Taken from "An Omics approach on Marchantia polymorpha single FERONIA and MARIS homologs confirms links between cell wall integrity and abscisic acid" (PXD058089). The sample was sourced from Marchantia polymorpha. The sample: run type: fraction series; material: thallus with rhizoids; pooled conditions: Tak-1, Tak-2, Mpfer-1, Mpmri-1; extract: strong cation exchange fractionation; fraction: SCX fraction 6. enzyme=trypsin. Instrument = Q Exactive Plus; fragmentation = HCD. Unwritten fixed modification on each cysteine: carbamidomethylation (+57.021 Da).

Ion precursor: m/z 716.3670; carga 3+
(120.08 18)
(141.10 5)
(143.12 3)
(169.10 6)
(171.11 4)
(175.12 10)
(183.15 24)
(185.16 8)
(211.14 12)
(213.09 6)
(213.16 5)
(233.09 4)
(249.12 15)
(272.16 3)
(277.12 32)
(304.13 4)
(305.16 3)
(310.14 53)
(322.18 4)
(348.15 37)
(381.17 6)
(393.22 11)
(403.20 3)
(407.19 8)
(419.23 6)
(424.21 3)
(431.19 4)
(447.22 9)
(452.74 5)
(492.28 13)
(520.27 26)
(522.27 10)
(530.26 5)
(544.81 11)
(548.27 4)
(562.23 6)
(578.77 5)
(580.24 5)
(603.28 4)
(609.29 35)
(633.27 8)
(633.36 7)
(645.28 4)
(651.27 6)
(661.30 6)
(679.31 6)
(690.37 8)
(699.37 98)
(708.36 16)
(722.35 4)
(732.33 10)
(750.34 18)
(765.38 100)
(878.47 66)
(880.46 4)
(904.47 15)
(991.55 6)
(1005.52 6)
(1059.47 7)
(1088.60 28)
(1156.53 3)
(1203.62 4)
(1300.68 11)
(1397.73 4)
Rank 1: FEAVTMAPPDPILGVSEAFR [99%]
Elemental formula: C98H151N23O29S
Theoretical neutral mass: 2146.0769 Da
Share of listed intensity explained: 87%
Bond coverage: 18 of 19
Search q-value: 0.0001
Neutral mass: 2146.079 Da
Order not shown by the fragments: F1-E2
Fragment annotation: 120.08 imm F; 141.10 internal-AP-CO; 143.12 internal-AV-CO; 169.10 internal-AP; 171.11 internal-AV; 175.12 y1; 183.15 internal-PI-CO; 211.14 internal-PI; 213.09 internal-PD; 233.09 internal-TM; 249.12 a2; 272.16 internal-AVT; 277.12 b2; 304.13 internal-TMA; 305.16 y2-NH3; 310.14 internal-PPD; 322.18 y2; 348.15 b3; 381.17 internal-APPD; 393.22 y3; 403.20 internal-AVTM; 407.19 internal-PPDP; 447.22 b4; 520.27 a5; 522.27 y4; 530.26 b5-H2O; 544.81 y10^2; 548.27 b5; 609.29 y5; 633.36 internal-PPDPIL; 661.30 b6-H2O; 679.31 b6; 699.37 y13^2; 708.36 y6; 722.35 a7; 732.33 b7-H2O; 750.34 b7; 765.38 y7; 878.47 y8; 991.55 y9; 1059.47 b10; 1088.60 y10; 1156.53 b11; 1203.62 y11; 1300.68 y12; 1397.73 y13